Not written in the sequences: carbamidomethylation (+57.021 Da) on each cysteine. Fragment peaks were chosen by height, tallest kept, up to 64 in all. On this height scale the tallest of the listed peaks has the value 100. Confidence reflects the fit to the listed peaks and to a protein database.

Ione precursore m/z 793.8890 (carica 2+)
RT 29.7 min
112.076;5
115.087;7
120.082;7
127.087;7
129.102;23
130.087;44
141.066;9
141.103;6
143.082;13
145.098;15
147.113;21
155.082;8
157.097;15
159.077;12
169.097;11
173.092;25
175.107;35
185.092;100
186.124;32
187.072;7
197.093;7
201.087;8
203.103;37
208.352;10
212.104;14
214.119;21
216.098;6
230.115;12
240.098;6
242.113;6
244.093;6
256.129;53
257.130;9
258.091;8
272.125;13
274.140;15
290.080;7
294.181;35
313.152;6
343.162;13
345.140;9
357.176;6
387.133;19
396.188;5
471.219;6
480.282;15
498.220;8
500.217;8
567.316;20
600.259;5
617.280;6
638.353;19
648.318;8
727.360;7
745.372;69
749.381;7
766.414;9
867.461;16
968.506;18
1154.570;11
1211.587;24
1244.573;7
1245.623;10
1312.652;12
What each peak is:
ion	m/z
F immonium	120.082
y1-H2O+	129.102
y1-NH3+	130.087
TG-H2O internal	141.066
TA-CO internal	145.098
y1+	147.113
TA-H2O internal	155.082
TG internal	159.077
TA internal	173.092
a2+	175.107
b2-H2O+	185.092
GE internal	187.072
b2+	203.103
TQ-H2O internal	212.104
TGG internal	216.098
TQ internal	230.115
GGE internal	244.093
b3-H2O+	256.129
b3+	274.140
y2+	294.181
TGGE internal	345.140
b4-H2O+	357.176
b6-H2O+	471.219
y4+	480.282
y5+	567.316
b7-H2O+	600.259
y6+	638.353
y7-NH3+	749.381
y7+	766.414
y8+	867.461
y9+	968.506
y11+	1154.570
y12+	1211.587
Best candidate: TTATGGETTQASSVFK via the M+1 peak (confidence 90%)
PTMs: none
Chemical formula: C66H108N18O27
Bonds covered: 12 of 15
Order taken from the database: G6-E7, S13-V14

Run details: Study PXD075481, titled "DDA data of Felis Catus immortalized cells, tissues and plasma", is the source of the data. The sample derives from Felis catus. Sample details: material: brain tissue; health: healthy. Protein digestion was performed with trypsin. Acquired on Q Exactive HF with HCD.